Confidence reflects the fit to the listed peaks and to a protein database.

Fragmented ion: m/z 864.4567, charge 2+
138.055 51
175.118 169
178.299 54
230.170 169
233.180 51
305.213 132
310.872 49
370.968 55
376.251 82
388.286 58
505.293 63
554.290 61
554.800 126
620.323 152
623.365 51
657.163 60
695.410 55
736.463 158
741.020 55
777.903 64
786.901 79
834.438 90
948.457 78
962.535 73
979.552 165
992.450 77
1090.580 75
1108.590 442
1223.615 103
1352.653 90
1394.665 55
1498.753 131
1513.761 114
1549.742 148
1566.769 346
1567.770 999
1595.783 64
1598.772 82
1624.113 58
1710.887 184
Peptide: [+304.2071]-AEDENEK[+304.2071]ER - 99%
Modifications: a TMTpro tag on the N-terminus and a TMTpro tag on K7
Chemical formula: C59[13C]14H120N16[15N]4O27
Theoretical neutral mass: 1726.8983 Da
Bonds covered: 6 of 8
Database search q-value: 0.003
Source protein: Proteasome adapter and scaffold protein ECM29 (Ecpas, Q6PDI5)
Residues: 1672-1680
Protein's organism: Mus musculus
Neutral mass: 1726.899 Da
Ions assigned:
1108.590 y6
175.118 y1
979.552 y5
736.463 y3
620.323 b3
305.213 intact tag
554.800 y6^2
1223.615 y7
1352.653 y8
376.251 b1
992.450 b6
1090.580 y6-18
505.293 b2

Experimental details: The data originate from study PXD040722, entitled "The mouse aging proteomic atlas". Sample species: Mus musculus. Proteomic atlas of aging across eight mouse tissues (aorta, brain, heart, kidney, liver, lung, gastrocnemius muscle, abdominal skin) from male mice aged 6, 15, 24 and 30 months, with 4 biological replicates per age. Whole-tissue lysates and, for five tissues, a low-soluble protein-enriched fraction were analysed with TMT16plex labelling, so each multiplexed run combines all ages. Recorded for this sample: strain: C57BL/6J; genotype: wild type; mixed in run: ages 6, 15, 24 and 30 months. The peptides result from digestion with trypsin. Analysis was carried out on Orbitrap Fusion Lumos.